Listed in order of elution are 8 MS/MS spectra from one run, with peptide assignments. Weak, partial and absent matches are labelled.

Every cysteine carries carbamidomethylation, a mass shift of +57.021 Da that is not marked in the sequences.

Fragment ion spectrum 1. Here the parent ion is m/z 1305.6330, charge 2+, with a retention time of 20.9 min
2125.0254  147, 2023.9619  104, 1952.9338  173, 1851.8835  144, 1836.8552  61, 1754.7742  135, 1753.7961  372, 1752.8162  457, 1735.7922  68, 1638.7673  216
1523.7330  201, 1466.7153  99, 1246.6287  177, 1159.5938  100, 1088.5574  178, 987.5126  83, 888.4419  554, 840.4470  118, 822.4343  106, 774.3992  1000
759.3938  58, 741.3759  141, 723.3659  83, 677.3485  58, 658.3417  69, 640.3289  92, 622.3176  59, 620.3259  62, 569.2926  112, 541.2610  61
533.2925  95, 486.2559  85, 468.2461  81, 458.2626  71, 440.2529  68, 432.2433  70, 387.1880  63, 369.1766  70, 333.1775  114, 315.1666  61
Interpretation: ESLGVTATVNN(deam)GGYSATVNPGSTVEGK (very strong, 98%)
Modified residues: deamidation on N11
Chemical formula: C109H176N30O44
Protein: Lipoprotein (MXAN_0522, Q1DEY2)
Observed mass: 2609.251 Da
Marked peaks:
2125.0254  147 y22, 2023.9619  104 y21, 1952.9338  173 y20, 1851.8835  144 y19, 1836.8552  61 b19, 1754.7742  135 ?, 1753.7961  372 ?, 1752.8162  457 y18, 1735.7922  68 y18-NH3, 1638.7673  216 y17
1523.7330  201 y16, 1466.7153  99 y15, 1246.6287  177 y13, 1159.5938  100 y12, 1088.5574  178 y11, 987.5126  83 y10, 888.4419  554 y9, 840.4470  118 b9-H2O, 822.4343  106 ?, 774.3992  1000 y8
759.3938  58 b8, 741.3759  141 b8-H2O, 723.3659  83 ?, 677.3485  58 y7, 658.3417  69 b7, 640.3289  92 b7-H2O, 622.3176  59 ?, 620.3259  62 y6, 569.2926  112 b6-H2O, 541.2610  61 ?
533.2925  95 y5, 486.2559  85 b5, 468.2461  81 b5-H2O, 458.2626  71 a5, 440.2529  68 ?, 432.2433  70 y4, 387.1880  63 b4, 369.1766  70 b4-H2O, 333.1775  114 y3, 315.1666  61 y3-H2O

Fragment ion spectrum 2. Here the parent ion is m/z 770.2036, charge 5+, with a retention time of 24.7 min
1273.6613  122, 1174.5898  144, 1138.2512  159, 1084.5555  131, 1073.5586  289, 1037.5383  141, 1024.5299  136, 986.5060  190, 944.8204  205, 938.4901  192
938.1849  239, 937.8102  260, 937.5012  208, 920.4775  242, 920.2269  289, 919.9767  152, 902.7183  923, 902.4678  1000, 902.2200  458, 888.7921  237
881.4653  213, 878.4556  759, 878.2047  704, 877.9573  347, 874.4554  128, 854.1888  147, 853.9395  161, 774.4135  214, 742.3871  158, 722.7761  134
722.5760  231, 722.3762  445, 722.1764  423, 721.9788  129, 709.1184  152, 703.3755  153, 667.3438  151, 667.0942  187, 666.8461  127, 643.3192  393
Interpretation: VAAPPPAATPAAPAPAAEKPVEKPGHQVTSPFVGTFYR, carrying a sodium ion in place of a proton (+21.982 Da) at an undetermined site (weak, 40%)
Observed mass: 3845.982 Da
Marked peaks:
1273.6613  122 y11, 1174.5898  144 y10, 1138.2512  159 ?, 1084.5555  131 ?, 1073.5586  289 ?, 1037.5383  141 ?, 1024.5299  136 y29+++, 986.5060  190 y8, 944.8204  205 y26+++, 938.4901  192 ?
938.1849  239 ?, 937.8102  260 ?, 937.5012  208 ?, 920.4775  242 ?, 920.2269  289 ?, 919.9767  152 ?, 902.7183  923 ?, 902.4678  1000 y16-NH3++, 902.2200  458 ?, 888.7921  237 y24+++
881.4653  213 ?, 878.4556  759 ?, 878.2047  704 ?, 877.9573  347 ?, 874.4554  128 ?, 854.1888  147 ?, 853.9395  161 ?, 774.4135  214 ?, 742.3871  158 y6, 722.7761  134 ?
722.5760  231 y35^5 13C3, 722.3762  445 y35^5 13C2, 722.1764  423 y35^5 13C, 721.9788  129 y35^5, 709.1184  152 ?, 703.3755  153 ?, 667.3438  151 ?, 667.0942  187 ?, 666.8461  127 ?, 643.3192  393 y5

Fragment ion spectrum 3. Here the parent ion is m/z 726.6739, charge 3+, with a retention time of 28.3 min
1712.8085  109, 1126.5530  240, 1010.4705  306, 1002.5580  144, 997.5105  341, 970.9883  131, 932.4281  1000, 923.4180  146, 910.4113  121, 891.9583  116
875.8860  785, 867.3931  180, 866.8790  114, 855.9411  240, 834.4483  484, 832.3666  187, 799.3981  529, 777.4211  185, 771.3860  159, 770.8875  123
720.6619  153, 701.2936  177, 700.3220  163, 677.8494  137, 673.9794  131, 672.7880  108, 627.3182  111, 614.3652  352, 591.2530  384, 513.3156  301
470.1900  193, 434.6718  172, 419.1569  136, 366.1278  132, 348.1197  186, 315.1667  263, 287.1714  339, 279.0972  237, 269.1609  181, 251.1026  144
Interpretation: GTGVISAEDAIEYGYTGPALR, carrying a potassium ion in place of a proton (+37.956 Da) at an undetermined site (strong, 90%)
Protein: NADH-quinone oxidoreductase subunit D (nuoD, Q1D8S7)
Observed mass: 2177.000 Da
Marked peaks:
1712.8085  109 ?, 1126.5530  240 y10, 1010.4705  306 y19++, 1002.5580  144 ?, 997.5105  341 y9, 970.9883  131 ?, 932.4281  1000 y17++, 923.4180  146 y17-H2O++, 910.4113  121 ?, 891.9583  116 ?
875.8860  785 y16++, 867.3931  180 ?, 866.8790  114 y16-H2O++, 855.9411  240 ?, 834.4483  484 y8, 832.3666  187 y15++, 799.3981  529 ?, 777.4211  185 y7, 771.3860  159 ?, 770.8875  123 ?
720.6619  153 parent-H2O+++, 701.2936  177 ?, 700.3220  163 ?, 677.8494  137 ?, 673.9794  131 ?, 672.7880  108 ?, 627.3182  111 ?, 614.3652  352 y6, 591.2530  384 ?, 513.3156  301 y5
470.1900  193 ?, 434.6718  172 ?, 419.1569  136 ?, 366.1278  132 ?, 348.1197  186 ?, 315.1667  263 b4, 287.1714  339 a4, 279.0972  237 ?, 269.1609  181 ?, 251.1026  144 ?

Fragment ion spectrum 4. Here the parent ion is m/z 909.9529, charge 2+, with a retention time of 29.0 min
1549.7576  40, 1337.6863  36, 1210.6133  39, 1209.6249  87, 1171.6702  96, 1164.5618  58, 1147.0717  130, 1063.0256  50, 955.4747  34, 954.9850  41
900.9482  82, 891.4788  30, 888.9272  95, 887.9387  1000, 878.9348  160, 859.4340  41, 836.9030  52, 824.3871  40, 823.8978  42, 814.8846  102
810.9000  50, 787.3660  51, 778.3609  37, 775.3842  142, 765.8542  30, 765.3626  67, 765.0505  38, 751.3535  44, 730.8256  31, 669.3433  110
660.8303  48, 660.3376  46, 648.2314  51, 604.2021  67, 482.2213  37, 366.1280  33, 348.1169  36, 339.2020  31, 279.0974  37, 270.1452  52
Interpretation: TPAPDQPPFVEVGSIVK with a calcium ion in place of two protons (+37.947 Da); the site is not settled (weak, 40%)
Observed mass: 1817.891 Da
Marked peaks:
1549.7576  40 y14, 1337.6863  36 y12, 1210.6133  39 ?, 1209.6249  87 y11, 1171.6702  96 ?, 1164.5618  58 ?, 1147.0717  130 ?, 1063.0256  50 ?, 955.4747  34 ?, 954.9850  41 ?
900.9482  82 parent-H2O++, 891.4788  30 ?, 888.9272  95 ?, 887.9387  1000 ?, 878.9348  160 ?, 859.4340  41 y16++, 836.9030  52 ?, 824.3871  40 ?, 823.8978  42 ?, 814.8846  102 ?
810.9000  50 y15++, 787.3660  51 b8-NH3, 778.3609  37 ?, 775.3842  142 y14++, 765.8542  30 ?, 765.3626  67 ?, 765.0505  38 ?, 751.3535  44 ?, 730.8256  31 ?, 669.3433  110 y12++
660.8303  48 y12-NH3++, 660.3376  46 y12-H2O++, 648.2314  51 ?, 604.2021  67 ?, 482.2213  37 b5, 366.1280  33 ?, 348.1169  36 ?, 339.2020  31 ?, 279.0974  37 ?, 270.1452  52 b3

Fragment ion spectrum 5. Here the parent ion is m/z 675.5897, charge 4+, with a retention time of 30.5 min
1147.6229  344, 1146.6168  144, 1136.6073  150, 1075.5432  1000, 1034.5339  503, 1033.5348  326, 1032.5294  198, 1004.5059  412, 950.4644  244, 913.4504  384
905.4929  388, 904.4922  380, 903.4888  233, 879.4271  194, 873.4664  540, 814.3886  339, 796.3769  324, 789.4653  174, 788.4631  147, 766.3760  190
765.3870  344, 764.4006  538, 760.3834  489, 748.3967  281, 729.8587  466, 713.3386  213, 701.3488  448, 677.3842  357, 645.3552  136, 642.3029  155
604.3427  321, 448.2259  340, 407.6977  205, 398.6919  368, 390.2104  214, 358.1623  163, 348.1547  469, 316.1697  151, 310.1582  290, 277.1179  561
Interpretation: CREPVATVVSAAGPK(bio)ADPEFLMK (very weak, 35%)
Observed mass: 2698.330 Da
Marked peaks:
1147.6229  344 ?, 1146.6168  144 ?, 1136.6073  150 ?, 1075.5432  1000 ?, 1034.5339  503 ?, 1033.5348  326 ?, 1032.5294  198 ?, 1004.5059  412 ?, 950.4644  244 y8, 913.4504  384 b8
905.4929  388 ?, 904.4922  380 ?, 903.4888  233 ?, 879.4271  194 y7, 873.4664  540 ?, 814.3886  339 b7, 796.3769  324 b7-H2O, 789.4653  174 ?, 788.4631  147 ?, 766.3760  190 ?
765.3870  344 ?, 764.4006  538 y6, 760.3834  489 ?, 748.3967  281 ?, 729.8587  466 y11++, 713.3386  213 b6, 701.3488  448 y10++, 677.3842  357 ?, 645.3552  136 ?, 642.3029  155 b5
604.3427  321 ?, 448.2259  340 b8-H2O++, 407.6977  205 b7++, 398.6919  368 b7-H2O++, 390.2104  214 ?, 358.1623  163 ?, 348.1547  469 ?, 316.1697  151 ?, 310.1582  290 ?, 277.1179  561 ?

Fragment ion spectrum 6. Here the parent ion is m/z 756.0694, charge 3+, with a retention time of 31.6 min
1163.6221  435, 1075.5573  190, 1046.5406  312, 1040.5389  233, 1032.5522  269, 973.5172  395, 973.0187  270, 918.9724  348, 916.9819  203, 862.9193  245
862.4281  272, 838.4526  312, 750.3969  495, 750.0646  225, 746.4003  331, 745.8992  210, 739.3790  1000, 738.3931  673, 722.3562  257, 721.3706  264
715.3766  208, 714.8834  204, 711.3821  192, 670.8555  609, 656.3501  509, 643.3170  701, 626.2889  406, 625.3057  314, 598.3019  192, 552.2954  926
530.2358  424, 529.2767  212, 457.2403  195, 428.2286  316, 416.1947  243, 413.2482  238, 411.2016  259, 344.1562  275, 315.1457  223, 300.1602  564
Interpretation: VAEILVENGRPVEFGQALFR, carrying a sodium ion in place of a proton (+21.982 Da) at an undetermined site (very weak, 30%)
Observed mass: 2265.186 Da
Marked peaks:
1163.6221  435 y10, 1075.5573  190 y19-NH3++, 1046.5406  312 b19++, 1040.5389  233 ?, 1032.5522  269 ?, 973.5172  395 b18++ 13C, 973.0187  270 b18++, 918.9724  348 y16-NH3++, 916.9819  203 ?, 862.9193  245 ?
862.4281  272 y15-NH3++, 838.4526  312 y7, 750.3969  495 parent-NH3+++, 750.0646  225 parent-H2O+++, 746.4003  331 y13++ 13C, 745.8992  210 y13++, 739.3790  1000 ?, 738.3931  673 ?, 722.3562  257 ?, 721.3706  264 ?
715.3766  208 ?, 714.8834  204 b13++, 711.3821  192 ?, 670.8555  609 ?, 656.3501  509 ?, 643.3170  701 ?, 626.2889  406 ?, 625.3057  314 ?, 598.3019  192 ?, 552.2954  926 b10++
530.2358  424 ?, 529.2767  212 ?, 457.2403  195 ?, 428.2286  316 ?, 416.1947  243 ?, 413.2482  238 ?, 411.2016  259 ?, 344.1562  275 ?, 315.1457  223 ?, 300.1602  564 b3

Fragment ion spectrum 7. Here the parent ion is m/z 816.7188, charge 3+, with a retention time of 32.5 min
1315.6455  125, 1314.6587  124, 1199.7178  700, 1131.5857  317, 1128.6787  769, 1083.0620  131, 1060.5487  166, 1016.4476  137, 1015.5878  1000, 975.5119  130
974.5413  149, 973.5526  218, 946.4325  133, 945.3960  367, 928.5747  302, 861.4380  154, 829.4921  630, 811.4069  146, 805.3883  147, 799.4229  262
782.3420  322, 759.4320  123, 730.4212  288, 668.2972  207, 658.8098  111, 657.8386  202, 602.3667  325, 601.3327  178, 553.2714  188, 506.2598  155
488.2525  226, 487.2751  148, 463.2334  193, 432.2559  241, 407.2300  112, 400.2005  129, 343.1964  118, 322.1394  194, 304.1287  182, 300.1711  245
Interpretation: LWYLQQLDPSSTAYNN(deam)GSSFR (strong, 90%)
Modified residues: deamidation on N16
Chemical formula: C110H158N28O36
Protein: Non-ribosomal peptide synthetase/polyketide synthase (MXAN_3779, Q1D5W2)
Observed mass: 2447.135 Da
Marked peaks:
1315.6455  125 ?, 1314.6587  124 ?, 1199.7178  700 ?, 1131.5857  317 ?, 1128.6787  769 ?, 1083.0620  131 ?, 1060.5487  166 b8, 1016.4476  137 y9, 1015.5878  1000 ?, 975.5119  130 ?
974.5413  149 ?, 973.5526  218 ?, 946.4325  133 ?, 945.3960  367 y8, 928.5747  302 ?, 861.4380  154 ?, 829.4921  630 ?, 811.4069  146 ?, 805.3883  147 ?, 799.4229  262 ?
782.3420  322 y7, 759.4320  123 ?, 730.4212  288 ?, 668.2972  207 y6, 658.8098  111 ?, 657.8386  202 ?, 602.3667  325 ?, 601.3327  178 ?, 553.2714  188 y5, 506.2598  155 ?
488.2525  226 ?, 487.2751  148 ?, 463.2334  193 b3, 432.2559  241 ?, 407.2300  112 ?, 400.2005  129 ?, 343.1964  118 ?, 322.1394  194 ?, 304.1287  182 ?, 300.1711  245 b2

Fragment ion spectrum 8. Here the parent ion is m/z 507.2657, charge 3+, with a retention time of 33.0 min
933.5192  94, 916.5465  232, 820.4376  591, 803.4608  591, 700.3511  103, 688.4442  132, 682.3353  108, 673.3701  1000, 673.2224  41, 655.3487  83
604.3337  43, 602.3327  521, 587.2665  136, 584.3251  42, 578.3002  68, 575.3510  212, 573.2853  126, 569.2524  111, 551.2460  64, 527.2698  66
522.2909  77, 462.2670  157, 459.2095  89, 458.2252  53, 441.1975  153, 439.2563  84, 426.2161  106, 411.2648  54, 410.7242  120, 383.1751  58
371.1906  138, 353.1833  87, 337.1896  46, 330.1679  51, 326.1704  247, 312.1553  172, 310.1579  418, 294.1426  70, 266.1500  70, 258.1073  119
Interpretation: ESLEQLFAK(bio)TK (strong, 90%)
Modified residues: biotinylation on K9
Chemical formula: C68H110N16O21S
Protein: Translation initiation factor IF-2 (infB, Q1DAM6)
Observed mass: 1518.775 Da
Marked peaks:
933.5192  94 y6, 916.5465  232 ?, 820.4376  591 y5, 803.4608  591 ?, 700.3511  103 b6, 688.4442  132 ?, 682.3353  108 b6-H2O, 673.3701  1000 y4, 673.2224  41 ?, 655.3487  83 ?
604.3337  43 ?, 602.3327  521 y3, 587.2665  136 b5, 584.3251  42 y3-H2O, 578.3002  68 ?, 575.3510  212 ?, 573.2853  126 int. FAK(bio), 569.2524  111 b5-H2O, 551.2460  64 ?, 527.2698  66 ?
522.2909  77 y7-H2O++, 462.2670  157 ?, 459.2095  89 b4, 458.2252  53 int. SLEQ, 441.1975  153 b4-H2O, 439.2563  84 ?, 426.2161  106 int. AK(bio), 411.2648  54 ?, 410.7242  120 y5++, 383.1751  58 ?
371.1906  138 int. LEQ, 353.1833  87 int. LEQ-H2O, 337.1896  46 y4++, 330.1679  51 b3, 326.1704  247 ?, 312.1553  172 b3-H2O, 310.1579  418 ?, 294.1426  70 ?, 266.1500  70 ?, 258.1073  119 int. EQ

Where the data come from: Sample origin: Myxococcus xanthus. The sample: material: cells; treatment: biotin 100 µM and cephalexin 35 µg/ml; time: 4 h; medium: 1% CTT liquid medium; extract: streptavidin enrichment of biotinylated proteins, on-bead tryptic digest. Proteolysis: trypsin. Instrument and fragmentation method: Orbitrap Exploris 480, HCD.